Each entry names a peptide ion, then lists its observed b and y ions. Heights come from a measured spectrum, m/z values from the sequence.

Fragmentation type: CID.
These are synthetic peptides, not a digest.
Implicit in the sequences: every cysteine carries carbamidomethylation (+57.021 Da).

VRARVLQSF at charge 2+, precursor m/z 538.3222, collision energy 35
166.09 30 y(1)
242.16 21 b(4)++
253.12 44 y(2)
256.18 15 b(2)
291.70 9 b(5)++
327.21 9 b(3)
348.24 19 b(6)++
375.22 1 y(6)++
381.18 8 y(3)
412.27 41 b(7)++
455.78 100 b(8)++
483.32 20 b(4)
488.79 27 y(8)++
494.26 42 y(4)
582.38 5 b(5)
593.33 2 y(5)
695.47 7 b(6)
749.43 8 y(6)
820.47 77 y(7)
823.53 3 b(7)
910.56 8 b(8)
976.57 1 y(8)

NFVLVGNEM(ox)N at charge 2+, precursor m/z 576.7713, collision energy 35
262.12 19 b(2)
280.10 18 y(2)
361.19 46 b(3)
409.14 20 y(3)
474.27 100 b(4)
523.18 13 y(4)
573.34 1 b(5)
630.36 9 b(6)
679.27 94 y(6)
744.40 13 b(7)
792.36 58 y(7)
873.45 5 b(8)
891.42 4 y(8)
1020.48 17 b(9)
1038.49 2 y(9)

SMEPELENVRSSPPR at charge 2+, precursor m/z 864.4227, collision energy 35
272.17 1 y(2)
348.12 1 b(3)
369.22 7 y(3)
445.18 1 b(4)
456.26 12 y(4)
456.75 12 y(8)++
521.28 2 y(9)++
543.29 8 y(5)
574.22 1 b(5)
577.82 26 y(10)++
636.80 1 b(11)++
642.34 2 y(11)++
680.31 1 b(12)++
687.30 14 b(6)
690.87 100 y(12)++
699.39 1 y(6)
755.39 5 y(13)++
777.37 1 b(14)++
798.46 5 y(7)
816.34 4 b(7)
820.91 5 y(14)++
912.50 4 y(8)
930.39 1 b(8)
1029.46 1 b(9)
1041.54 2 y(9)
1154.63 1 y(10)
1185.56 5 b(10)
1272.59 4 b(11)
1283.67 1 y(11)
1359.62 8 b(12)
1380.72 1 y(12)
1456.67 1 b(13)
1509.77 1 y(13)
1553.73 3 b(14)

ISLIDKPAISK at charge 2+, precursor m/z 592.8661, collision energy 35
201.12 6 b(2)
234.14 16 y(2)
258.16 1 y(5)++
314.21 22 b(3)
322.21 2 y(6)++
347.23 4 y(3)
379.72 1 y(7)++
384.24 1 b(7)++
418.27 2 y(4)
419.76 1 b(8)++
427.29 8 b(4)
436.27 18 y(8)++
476.30 1 b(9)++
492.81 100 y(9)++
515.32 33 y(5)
519.81 1 b(10)++
536.32 82 y(10)++
542.32 20 b(5)
643.41 46 y(6)
670.41 4 b(6)
758.44 99 y(7)
767.47 1 b(7)
838.50 7 b(8)
871.52 53 y(8)
951.59 19 b(9)
984.61 16 y(9)
1038.62 17 b(10)
1071.64 4 y(10)

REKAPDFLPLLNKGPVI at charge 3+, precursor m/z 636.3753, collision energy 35
231.17 2 y(2)
243.15 4 b(4)++
286.15 3 b(2)
291.67 1 b(5)++
314.19 1 y(6)++
328.22 2 y(3)
349.19 8 b(6)++
385.24 6 y(4)
414.25 3 b(3)
422.72 8 b(7)++
427.28 5 y(8)++
475.81 78 y(9)++
479.26 100 b(8)++
485.28 9 b(4)
513.34 12 y(5)
527.79 13 b(9)++
532.35 6 y(10)++
582.34 3 b(5)
584.33 35 b(10)++
627.38 41 y(6)
640.87 2 b(11)++
697.36 14 b(6)
697.89 14 b(12)++
711.92 4 y(13)++
740.47 28 y(7)
747.44 4 y(14)++
761.94 18 b(13)++
790.45 8 b(14)++
811.49 4 y(15)++
844.43 7 b(7)
853.55 11 y(8)
888.51 35 b(16)++
950.60 88 y(9)
957.52 59 b(8)
1054.57 1 b(9)
1063.69 2 y(10)
1167.65 1 b(10)
1210.76 2 y(11)
1280.74 1 b(11)